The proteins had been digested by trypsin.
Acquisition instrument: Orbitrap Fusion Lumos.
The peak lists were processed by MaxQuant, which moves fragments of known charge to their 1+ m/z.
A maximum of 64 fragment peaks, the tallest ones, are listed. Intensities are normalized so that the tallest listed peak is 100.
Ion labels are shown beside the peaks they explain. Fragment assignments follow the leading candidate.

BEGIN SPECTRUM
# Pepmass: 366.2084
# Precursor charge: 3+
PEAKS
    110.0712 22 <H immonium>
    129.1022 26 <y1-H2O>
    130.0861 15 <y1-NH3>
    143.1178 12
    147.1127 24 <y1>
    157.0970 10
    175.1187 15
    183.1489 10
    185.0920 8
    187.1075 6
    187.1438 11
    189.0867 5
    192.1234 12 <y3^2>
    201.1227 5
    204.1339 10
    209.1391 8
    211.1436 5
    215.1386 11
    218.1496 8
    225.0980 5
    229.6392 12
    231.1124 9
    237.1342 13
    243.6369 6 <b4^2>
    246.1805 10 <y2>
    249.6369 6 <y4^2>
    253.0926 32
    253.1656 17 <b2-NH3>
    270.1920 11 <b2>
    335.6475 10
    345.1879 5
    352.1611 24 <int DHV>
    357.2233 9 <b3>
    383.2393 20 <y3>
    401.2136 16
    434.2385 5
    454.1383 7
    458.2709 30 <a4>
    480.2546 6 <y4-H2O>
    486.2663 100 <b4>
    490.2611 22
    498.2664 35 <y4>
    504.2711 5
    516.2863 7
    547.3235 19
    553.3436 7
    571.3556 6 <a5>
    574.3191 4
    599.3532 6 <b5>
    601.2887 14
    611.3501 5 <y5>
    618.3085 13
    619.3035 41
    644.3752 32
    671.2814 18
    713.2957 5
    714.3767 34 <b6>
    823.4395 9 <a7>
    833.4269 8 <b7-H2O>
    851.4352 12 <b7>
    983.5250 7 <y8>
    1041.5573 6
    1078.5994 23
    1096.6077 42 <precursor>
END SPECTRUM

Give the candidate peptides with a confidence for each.
LRSEIDHVK (99%)

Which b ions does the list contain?
b2, b3, b4, b5, b6 and b7.

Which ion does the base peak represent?
m/z 486.2663 is due to b4, that is, the first 4 residues (LRSE), charge 1+.